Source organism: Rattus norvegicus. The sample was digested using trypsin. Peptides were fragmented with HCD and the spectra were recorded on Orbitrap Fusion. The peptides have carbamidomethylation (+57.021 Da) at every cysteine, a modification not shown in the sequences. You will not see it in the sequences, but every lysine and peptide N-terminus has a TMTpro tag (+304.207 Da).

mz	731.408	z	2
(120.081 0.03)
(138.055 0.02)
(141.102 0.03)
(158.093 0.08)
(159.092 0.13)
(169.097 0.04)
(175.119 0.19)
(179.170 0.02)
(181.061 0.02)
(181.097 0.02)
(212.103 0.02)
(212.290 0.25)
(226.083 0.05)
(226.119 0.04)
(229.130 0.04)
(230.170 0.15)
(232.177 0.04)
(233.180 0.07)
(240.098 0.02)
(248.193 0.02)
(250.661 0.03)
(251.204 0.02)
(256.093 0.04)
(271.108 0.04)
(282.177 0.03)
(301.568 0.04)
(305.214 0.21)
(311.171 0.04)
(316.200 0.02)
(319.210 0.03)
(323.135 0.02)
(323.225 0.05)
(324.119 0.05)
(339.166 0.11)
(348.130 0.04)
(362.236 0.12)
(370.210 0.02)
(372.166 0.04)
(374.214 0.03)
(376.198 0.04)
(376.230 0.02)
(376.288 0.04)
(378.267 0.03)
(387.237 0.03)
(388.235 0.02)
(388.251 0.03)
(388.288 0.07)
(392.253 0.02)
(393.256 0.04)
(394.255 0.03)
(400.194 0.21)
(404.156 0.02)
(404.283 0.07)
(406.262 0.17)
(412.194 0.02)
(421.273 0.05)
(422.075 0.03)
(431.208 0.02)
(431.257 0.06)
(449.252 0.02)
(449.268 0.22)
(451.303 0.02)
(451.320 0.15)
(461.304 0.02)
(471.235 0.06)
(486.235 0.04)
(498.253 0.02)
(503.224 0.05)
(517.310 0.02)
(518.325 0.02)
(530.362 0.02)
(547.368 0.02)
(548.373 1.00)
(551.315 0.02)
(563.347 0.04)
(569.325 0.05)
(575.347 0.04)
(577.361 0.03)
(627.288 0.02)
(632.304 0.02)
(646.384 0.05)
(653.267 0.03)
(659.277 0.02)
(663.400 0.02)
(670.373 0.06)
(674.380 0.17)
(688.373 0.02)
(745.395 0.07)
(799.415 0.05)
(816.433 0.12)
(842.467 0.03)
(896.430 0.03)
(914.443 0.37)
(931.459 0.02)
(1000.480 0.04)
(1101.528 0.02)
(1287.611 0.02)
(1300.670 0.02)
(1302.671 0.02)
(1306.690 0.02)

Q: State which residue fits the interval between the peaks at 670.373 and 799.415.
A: Gap 129.042: glutamate (E), residue mass 129.043.

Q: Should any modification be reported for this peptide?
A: Modifications to report: none.

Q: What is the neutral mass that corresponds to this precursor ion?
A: Result 1460.801 Da; calc: (m/z − 1.00728) × 2.

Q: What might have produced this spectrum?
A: TYTEDPK, very high

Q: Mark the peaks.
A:
305.214	tag ion
378.267	a1
406.262	b1
451.320	y1
530.362	y2-H2O
548.373	y2
551.315	b2-H2O
569.325	b2
663.400	y3
670.373	b3
799.415	b4
896.430	b5-H2O
914.443	b5

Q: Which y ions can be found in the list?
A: y1, y2 and y3.

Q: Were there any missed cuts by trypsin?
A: It has none.

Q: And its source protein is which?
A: Intraflagellar transport protein 140 homolog (Ift140, F1LY69), residues 1349 to 1355.

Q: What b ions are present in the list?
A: b1, b2, b3, b4 and b5.